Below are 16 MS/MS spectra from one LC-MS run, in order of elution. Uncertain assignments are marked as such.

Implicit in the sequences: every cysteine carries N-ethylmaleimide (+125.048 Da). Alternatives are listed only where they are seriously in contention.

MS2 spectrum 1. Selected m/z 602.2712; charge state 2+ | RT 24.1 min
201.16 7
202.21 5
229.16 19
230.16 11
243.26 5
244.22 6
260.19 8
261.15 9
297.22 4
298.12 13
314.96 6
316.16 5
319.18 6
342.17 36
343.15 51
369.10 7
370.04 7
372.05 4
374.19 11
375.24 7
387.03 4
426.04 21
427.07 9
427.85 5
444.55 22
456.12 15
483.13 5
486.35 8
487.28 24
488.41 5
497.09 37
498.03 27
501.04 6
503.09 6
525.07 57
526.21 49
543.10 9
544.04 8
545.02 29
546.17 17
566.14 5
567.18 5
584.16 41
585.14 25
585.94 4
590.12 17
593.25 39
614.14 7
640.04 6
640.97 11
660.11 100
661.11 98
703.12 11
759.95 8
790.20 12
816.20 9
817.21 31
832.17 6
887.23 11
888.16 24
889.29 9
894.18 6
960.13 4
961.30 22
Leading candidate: EWAGVDPEDGK at M+1, confident
Annotated peaks: {"319.18": "y3", "545.02": "y5", "660.11": "y6", "816.20": "y8", "887.23": "y9", "387.03": "b3", "543.10": "b5", "298.12": "b2-H2O", "369.10": "b3-H2O", "426.04": "b4-H2O", "525.07": "b5-H2O", "640.04": "b6-H2O"}

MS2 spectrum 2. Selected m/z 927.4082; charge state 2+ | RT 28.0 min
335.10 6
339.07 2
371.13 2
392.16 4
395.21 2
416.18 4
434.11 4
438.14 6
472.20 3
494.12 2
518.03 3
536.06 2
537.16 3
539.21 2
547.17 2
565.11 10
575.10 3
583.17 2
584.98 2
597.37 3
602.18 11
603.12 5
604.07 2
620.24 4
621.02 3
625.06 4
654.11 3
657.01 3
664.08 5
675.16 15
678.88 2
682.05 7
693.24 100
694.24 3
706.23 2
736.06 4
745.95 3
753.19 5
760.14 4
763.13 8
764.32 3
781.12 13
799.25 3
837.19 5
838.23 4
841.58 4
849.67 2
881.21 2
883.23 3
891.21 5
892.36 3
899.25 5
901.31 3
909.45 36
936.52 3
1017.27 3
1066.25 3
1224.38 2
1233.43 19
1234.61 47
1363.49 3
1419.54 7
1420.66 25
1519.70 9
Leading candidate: NGYVGEPAEVTSEDEEK at M+1, probable
Annotated peaks: {"837.19": "y7", "1233.43": "y11", "1419.54": "y13", "335.10": "b3", "434.11": "b4", "620.24": "b6", "416.18": "b4-H2O", "602.18": "b6-H2O", "899.25": "b9-H2O", "1420.66": "a14"}

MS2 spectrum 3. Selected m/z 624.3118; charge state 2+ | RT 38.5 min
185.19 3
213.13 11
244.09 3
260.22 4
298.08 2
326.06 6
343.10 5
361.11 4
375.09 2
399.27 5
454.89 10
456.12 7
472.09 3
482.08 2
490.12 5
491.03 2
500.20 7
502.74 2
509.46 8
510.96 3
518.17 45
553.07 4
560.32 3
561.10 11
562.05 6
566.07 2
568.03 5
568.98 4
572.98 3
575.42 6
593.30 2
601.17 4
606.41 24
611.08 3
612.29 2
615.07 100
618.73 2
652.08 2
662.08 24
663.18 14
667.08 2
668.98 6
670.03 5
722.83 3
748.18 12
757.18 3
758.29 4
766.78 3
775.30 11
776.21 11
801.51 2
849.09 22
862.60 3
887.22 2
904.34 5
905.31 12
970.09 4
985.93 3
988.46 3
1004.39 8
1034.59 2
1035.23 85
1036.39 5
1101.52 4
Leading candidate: QDVELTADDLK at M+1, confident
Annotated peaks: {"260.22": "y2", "375.09": "y3", "490.12": "y4", "561.10": "y5", "662.08": "y6", "775.30": "y7", "904.34": "y8", "244.09": "b2", "343.10": "b3", "758.29": "y7-NH3", "887.22": "y8-NH3", "326.06": "b3-NH3", "454.89": "b4-NH3", "615.07": "precursor-H2O(2+)", "663.18": "y6 13C"}

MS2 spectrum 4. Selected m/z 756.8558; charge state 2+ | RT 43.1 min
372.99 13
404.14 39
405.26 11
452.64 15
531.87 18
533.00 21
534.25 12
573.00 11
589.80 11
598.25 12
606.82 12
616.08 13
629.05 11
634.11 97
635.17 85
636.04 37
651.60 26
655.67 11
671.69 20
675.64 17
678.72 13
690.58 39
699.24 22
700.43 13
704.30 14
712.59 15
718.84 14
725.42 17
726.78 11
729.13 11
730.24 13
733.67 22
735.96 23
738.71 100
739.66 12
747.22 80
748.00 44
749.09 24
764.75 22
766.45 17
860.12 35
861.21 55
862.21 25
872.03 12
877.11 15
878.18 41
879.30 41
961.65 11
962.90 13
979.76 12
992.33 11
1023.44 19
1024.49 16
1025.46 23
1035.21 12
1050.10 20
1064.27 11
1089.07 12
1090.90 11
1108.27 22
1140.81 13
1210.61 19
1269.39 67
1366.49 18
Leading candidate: NEEDYLITETGAR at M+2, confident
Annotated peaks: {"404.14": "y4", "533.00": "y5", "634.11": "y6", "747.22": "y7", "860.12": "y8", "1023.44": "y9", "372.99": "b3", "877.11": "b7", "730.24": "y7-NH3", "405.26": "y4 13C"}

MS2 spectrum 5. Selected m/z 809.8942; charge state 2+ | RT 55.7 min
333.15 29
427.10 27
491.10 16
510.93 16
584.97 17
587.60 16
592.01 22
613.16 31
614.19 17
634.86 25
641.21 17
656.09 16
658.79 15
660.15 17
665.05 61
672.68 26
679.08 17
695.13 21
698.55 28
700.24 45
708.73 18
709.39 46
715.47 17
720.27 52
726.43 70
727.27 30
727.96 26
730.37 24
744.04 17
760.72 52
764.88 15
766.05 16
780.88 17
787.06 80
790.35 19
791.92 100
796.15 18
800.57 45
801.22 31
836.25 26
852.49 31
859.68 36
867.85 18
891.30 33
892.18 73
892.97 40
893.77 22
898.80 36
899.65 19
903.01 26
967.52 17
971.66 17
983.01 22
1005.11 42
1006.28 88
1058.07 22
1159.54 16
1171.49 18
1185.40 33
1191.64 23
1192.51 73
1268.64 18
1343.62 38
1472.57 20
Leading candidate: FAAHWLGDNTATWK at M+1, confident
Annotated peaks: {"333.15": "y2", "720.27": "y6", "892.18": "y8", "1005.11": "y9", "1191.64": "y10", "665.05": "y11(2+)", "700.24": "y12(2+)", "427.10": "b4", "613.16": "b5", "726.43": "b6", "800.57": "precursor-H2O(2+)", "727.27": "b6 13C"}

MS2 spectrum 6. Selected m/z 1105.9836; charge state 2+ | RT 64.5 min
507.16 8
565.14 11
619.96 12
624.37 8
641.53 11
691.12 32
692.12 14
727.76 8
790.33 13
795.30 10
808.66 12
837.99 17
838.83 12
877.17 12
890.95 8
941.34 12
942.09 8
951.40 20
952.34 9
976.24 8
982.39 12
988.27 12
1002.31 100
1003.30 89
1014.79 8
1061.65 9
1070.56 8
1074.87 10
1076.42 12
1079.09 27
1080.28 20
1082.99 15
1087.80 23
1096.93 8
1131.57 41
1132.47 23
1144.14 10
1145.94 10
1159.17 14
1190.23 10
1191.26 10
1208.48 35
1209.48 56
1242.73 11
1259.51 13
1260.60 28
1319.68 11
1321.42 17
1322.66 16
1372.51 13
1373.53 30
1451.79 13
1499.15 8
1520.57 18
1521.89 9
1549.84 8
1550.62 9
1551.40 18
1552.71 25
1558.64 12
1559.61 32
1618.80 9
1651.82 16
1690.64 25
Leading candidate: YEEVMGELQEPDVANDTDR at M+1, probable
Annotated peaks: {"619.96": "y5", "691.12": "y6", "790.33": "y7", "1002.31": "y9", "1131.57": "y10", "1259.51": "y11", "1372.51": "y12", "1558.64": "y14", "837.99": "b7", "951.40": "b8", "1208.48": "b10", "624.37": "a5", "692.12": "y6 13C", "952.34": "b8 13C", "1132.47": "y10 13C"}

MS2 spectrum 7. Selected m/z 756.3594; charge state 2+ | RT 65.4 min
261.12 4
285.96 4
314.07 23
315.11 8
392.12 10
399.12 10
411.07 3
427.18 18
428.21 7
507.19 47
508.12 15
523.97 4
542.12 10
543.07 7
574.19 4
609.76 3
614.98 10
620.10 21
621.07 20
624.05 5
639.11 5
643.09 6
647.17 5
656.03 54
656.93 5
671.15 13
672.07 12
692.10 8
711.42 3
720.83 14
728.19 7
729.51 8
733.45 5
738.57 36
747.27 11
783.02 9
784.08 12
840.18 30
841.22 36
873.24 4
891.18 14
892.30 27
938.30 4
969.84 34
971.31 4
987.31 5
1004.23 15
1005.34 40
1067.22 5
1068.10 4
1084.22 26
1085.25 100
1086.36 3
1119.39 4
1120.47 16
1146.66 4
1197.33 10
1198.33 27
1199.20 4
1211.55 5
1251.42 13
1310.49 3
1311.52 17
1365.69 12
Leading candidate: AELIDEGYIDMNK at M+1, confident
Annotated peaks: {"261.12": "y2", "392.12": "y3", "507.19": "y4", "620.10": "y5", "783.02": "y6", "840.18": "y7", "1084.22": "y9", "1197.33": "y10", "1310.49": "y11", "656.03": "y11(2+)", "314.07": "b3", "427.18": "b4", "542.12": "b5", "671.15": "b6", "728.19": "b7", "891.18": "b8", "1004.23": "b9", "1119.39": "b10", "1067.22": "y9-NH3", "523.97": "b5-H2O", "873.24": "b8-H2O", "285.96": "a3", "399.12": "a4", "643.09": "a6", "428.21": "b4 13C", "508.12": "y4 13C", "1068.10": "y9-NH3 13C"}

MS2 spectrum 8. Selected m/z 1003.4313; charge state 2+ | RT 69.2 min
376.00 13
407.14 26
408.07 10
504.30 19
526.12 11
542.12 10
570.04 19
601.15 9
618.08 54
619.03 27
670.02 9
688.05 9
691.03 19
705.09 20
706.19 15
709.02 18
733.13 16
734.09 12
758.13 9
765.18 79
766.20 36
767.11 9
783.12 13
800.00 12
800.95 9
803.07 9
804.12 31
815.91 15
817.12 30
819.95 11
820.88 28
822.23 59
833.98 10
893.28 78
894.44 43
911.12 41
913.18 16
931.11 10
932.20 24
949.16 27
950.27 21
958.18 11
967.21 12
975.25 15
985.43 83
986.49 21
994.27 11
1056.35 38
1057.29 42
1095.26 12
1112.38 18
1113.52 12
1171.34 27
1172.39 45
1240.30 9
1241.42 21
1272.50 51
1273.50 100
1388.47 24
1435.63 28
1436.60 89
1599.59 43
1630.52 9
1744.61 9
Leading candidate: YGWYYTDYQ[Deamidated]FNQNSR, likely; else YGWYYTDYQFNQNSR at M+1, unlikely
A deamidated peptide is hard to tell from a heavier isotope of the unmodified one.
Annotated peaks (first sequence): {"376.00": "y3", "504.30": "y4", "618.08": "y5", "765.18": "y6", "1057.29": "y8", "1172.39": "y9", "1273.50": "y10", "1436.60": "y11", "1599.59": "y12", "893.28": "y13(2+)", "407.14": "b3", "570.04": "b4", "733.13": "b5", "949.16": "b7", "1112.38": "b8", "1241.42": "b9", "1388.47": "b10", "1630.52": "b12", "1744.61": "b13", "601.15": "y5-NH3", "542.12": "a4", "705.09": "a5", "994.27": "precursor-H2O(2+)", "619.03": "y5 13C", "766.20": "y6 13C", "950.27": "b7 13C", "1113.52": "b8 13C"}

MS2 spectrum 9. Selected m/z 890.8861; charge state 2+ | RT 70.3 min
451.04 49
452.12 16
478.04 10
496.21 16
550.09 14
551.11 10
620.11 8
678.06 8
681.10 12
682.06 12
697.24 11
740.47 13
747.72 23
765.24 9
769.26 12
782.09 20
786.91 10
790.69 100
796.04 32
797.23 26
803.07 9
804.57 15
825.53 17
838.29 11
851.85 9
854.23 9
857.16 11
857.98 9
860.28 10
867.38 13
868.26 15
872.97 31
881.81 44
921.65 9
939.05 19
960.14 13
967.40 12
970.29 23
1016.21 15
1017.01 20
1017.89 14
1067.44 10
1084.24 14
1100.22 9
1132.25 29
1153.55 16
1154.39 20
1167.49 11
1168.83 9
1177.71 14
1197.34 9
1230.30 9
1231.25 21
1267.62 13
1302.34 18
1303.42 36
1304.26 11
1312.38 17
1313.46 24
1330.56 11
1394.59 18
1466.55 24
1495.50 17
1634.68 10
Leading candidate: SLNYGN[Deamidated]DGYDMVFER, probable; else SLNYGNDGYDMVFER at M+1, unlikely
A deamidated peptide is hard to tell from a heavier isotope of the unmodified one.
Annotated peaks (first sequence): {"451.04": "y3", "550.09": "y4", "681.10": "y5", "796.04": "y6", "1016.21": "y8", "1303.42": "y11", "1466.55": "y12", "790.69": "y13(2+)", "478.04": "b4", "765.24": "b7", "1100.22": "b10", "1231.25": "b11", "1330.56": "b12", "1312.38": "b12-H2O", "881.81": "precursor-H2O(2+)", "452.12": "y3 13C", "1304.26": "y11 13C"}

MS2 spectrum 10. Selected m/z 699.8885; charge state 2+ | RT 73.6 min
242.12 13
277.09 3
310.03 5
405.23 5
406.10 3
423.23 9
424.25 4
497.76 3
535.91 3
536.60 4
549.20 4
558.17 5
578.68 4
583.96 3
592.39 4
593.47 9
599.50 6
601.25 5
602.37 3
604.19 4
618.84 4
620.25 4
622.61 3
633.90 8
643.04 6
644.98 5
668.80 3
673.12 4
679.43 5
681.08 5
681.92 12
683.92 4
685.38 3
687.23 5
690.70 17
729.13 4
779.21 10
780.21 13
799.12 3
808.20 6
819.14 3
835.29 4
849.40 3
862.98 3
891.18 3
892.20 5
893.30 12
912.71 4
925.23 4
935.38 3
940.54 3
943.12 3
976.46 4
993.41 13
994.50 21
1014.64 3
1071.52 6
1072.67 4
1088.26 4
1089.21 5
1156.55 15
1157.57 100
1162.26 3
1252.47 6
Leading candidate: LQYTINEIIYK at M+1, probable
Annotated peaks: {"310.03": "y2", "423.23": "y3", "779.21": "y6", "993.41": "y8", "1156.55": "y9", "242.12": "b2", "976.46": "y8-NH3", "601.25": "b5-H2O", "1071.52": "b9-NH3", "1072.67": "b9-NH3 13C"}

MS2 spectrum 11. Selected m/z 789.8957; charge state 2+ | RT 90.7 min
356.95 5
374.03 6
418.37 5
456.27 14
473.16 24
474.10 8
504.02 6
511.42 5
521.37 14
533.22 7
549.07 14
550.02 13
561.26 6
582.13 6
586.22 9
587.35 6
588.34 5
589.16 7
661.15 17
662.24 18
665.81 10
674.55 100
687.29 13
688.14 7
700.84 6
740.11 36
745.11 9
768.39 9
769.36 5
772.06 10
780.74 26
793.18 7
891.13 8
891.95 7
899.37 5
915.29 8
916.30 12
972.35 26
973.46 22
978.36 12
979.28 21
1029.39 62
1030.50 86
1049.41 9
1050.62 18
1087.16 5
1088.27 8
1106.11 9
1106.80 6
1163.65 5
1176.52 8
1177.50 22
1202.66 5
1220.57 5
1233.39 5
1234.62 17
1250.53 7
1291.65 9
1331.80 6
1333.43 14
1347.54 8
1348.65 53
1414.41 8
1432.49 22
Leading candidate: VMGGGFGGCTIN[Deamidated]LVK, probable; else VMGGGFGGCTINLVK at M+1, unlikely
A deamidated peptide is hard to tell from a heavier isotope of the unmodified one.
Annotated peaks (first sequence): {"916.30": "y7", "1030.50": "y9", "1177.50": "y10", "1234.62": "y11", "1291.65": "y12", "1348.65": "y13", "674.55": "y13(2+)", "740.11": "y14(2+)", "549.07": "b6", "891.13": "b9", "1220.57": "b12", "1333.43": "b13", "1432.49": "b14", "456.27": "y4-H2O", "899.37": "y7-NH3", "374.03": "a5", "780.74": "precursor-H2O(2+)"}

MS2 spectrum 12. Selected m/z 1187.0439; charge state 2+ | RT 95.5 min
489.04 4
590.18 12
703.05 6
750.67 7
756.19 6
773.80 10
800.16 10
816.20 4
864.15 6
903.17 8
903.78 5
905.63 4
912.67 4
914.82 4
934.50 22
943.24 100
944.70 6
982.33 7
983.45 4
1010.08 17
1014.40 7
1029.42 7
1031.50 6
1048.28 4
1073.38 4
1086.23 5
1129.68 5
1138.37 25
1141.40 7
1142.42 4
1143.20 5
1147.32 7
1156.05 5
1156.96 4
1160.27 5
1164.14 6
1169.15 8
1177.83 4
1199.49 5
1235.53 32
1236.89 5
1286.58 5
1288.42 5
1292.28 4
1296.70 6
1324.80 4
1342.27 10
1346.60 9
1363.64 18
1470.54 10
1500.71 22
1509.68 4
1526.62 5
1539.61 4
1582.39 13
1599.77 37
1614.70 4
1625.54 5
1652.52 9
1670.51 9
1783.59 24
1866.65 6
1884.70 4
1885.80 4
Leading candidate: CSGN[Deamidated]GGGDVHQGFQSLLTEVNK, confident
Annotated peaks: {"489.04": "y4", "590.18": "y5", "816.20": "y7", "1031.50": "y9", "1235.53": "y11", "1363.64": "y12", "1500.71": "y13", "750.67": "y13(2+)", "1599.77": "y14", "800.16": "y14(2+)", "914.82": "y17(2+)", "1029.42": "y20(2+)", "1010.08": "b10", "1138.37": "b11", "1342.27": "b13", "1470.54": "b14", "1670.51": "b16", "1783.59": "b17", "1884.70": "b18", "1014.40": "y9-NH3", "1346.60": "y12-NH3", "756.19": "b8-H2O", "1539.61": "b15-H2O", "1652.52": "b16-H2O", "1866.65": "b18-H2O", "982.33": "a10", "934.50": "y18-H2O(2+) or b18-NH3(2+)", "943.24": "y18(2+) or b18(2+)"}

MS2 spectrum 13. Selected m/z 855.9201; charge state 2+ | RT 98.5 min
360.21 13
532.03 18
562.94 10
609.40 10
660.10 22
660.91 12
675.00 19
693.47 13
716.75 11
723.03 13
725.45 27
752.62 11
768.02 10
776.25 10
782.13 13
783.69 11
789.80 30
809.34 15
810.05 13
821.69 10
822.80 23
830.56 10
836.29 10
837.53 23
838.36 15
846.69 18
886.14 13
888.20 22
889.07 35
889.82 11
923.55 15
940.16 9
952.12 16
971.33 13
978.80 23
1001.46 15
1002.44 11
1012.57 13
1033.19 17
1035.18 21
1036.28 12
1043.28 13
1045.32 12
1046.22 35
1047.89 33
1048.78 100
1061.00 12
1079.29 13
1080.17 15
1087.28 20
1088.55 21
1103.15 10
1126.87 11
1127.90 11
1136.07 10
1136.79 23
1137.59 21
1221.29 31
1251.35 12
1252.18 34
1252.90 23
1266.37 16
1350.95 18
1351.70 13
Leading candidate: LFVVDTFCGANAATR at M+1, confident
Annotated peaks: {"532.03": "y5", "660.10": "y7", "888.20": "y8", "1035.18": "y9", "1251.35": "y11", "360.21": "b3", "675.00": "b6", "660.91": "y7 13C", "1036.28": "y9 13C"}

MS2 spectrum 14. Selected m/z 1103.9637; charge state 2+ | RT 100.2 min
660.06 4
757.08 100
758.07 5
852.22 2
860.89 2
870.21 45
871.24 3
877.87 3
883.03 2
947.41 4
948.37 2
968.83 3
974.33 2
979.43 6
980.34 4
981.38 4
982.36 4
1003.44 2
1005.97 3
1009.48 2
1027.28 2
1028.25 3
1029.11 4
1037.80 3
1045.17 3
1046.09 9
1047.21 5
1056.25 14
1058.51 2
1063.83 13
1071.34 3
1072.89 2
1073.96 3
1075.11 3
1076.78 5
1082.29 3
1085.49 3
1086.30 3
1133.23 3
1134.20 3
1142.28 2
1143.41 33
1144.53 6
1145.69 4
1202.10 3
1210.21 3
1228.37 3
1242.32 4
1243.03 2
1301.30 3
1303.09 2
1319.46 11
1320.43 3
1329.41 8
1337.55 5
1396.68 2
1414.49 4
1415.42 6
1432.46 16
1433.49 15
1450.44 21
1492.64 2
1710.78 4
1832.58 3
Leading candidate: NSCGCYSVSSVLPGCAER, confident
Annotated peaks: {"660.06": "y5", "757.08": "y6", "870.21": "y7", "1056.25": "y9", "1143.41": "y10", "1329.41": "y12", "1492.64": "y13", "1450.44": "b12", "1832.58": "b15", "852.22": "y7-H2O", "1046.09": "b8-H2O", "1133.23": "b9-H2O", "1134.20": "b9-NH3", "1319.46": "b11-H2O", "1432.46": "b12-H2O", "758.07": "y6 13C", "871.24": "y7 13C", "1144.53": "y10 13C", "1433.49": "b12-H2O 13C"}

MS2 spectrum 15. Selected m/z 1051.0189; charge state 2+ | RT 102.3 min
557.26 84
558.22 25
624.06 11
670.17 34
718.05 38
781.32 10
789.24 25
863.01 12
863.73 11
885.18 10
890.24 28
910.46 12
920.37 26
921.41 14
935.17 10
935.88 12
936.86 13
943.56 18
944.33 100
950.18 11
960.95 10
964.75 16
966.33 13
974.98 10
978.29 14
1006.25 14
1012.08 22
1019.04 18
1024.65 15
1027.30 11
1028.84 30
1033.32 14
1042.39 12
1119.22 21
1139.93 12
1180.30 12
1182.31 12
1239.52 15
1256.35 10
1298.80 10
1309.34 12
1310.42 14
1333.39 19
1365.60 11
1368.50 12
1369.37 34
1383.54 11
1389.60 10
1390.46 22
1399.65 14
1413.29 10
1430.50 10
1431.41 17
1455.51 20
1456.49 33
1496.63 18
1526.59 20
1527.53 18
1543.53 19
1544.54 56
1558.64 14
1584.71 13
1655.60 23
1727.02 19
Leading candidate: FNIAAQSGEDFSYLPAIEK at M+1, confident
Annotated peaks: {"557.26": "y5", "670.17": "y6", "920.37": "y8", "1368.50": "y12", "1455.51": "y13", "789.24": "b8", "1033.32": "b10", "1180.30": "b11", "1430.50": "b13", "1543.53": "b14", "1526.59": "b14-NH3", "558.22": "y5 13C", "921.41": "y8 13C", "1527.53": "b14-NH3 13C"}

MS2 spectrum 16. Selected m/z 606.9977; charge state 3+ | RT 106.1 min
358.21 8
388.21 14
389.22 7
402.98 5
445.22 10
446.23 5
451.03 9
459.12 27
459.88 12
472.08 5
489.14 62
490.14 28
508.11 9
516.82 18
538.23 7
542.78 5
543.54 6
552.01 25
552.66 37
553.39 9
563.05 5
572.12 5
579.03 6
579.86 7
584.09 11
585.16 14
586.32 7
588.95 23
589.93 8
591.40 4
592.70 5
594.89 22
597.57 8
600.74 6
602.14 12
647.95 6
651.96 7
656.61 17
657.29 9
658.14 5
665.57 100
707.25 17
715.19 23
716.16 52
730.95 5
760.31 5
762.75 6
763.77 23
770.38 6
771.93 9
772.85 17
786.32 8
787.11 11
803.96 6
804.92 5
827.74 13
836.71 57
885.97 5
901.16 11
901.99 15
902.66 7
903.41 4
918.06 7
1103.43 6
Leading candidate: SNRPSDFIDALITLQK at M+1, confident
Annotated peaks: {"388.21": "y3", "489.14": "y4", "602.14": "y5", "715.19": "y6", "786.32": "y7", "901.16": "y8", "451.03": "y8(2+)", "730.95": "y13(2+)", "657.29": "b6", "459.12": "b8(2+)", "516.82": "b9(2+)", "1103.43": "b10", "552.66": "b10(2+)", "665.57": "b12(2+)", "716.16": "b13(2+)", "772.85": "b14(2+)", "836.71": "b15(2+)", "472.08": "y4-NH3", "585.16": "y5-NH3", "787.11": "b7-NH3"}

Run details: Protein digestion was performed with trypsin. Acquisition details: instrument Orbitrap Fusion Lumos, fragmentation CID. Low-resolution MS/MS; allow 0.5 m/z on fragment masses.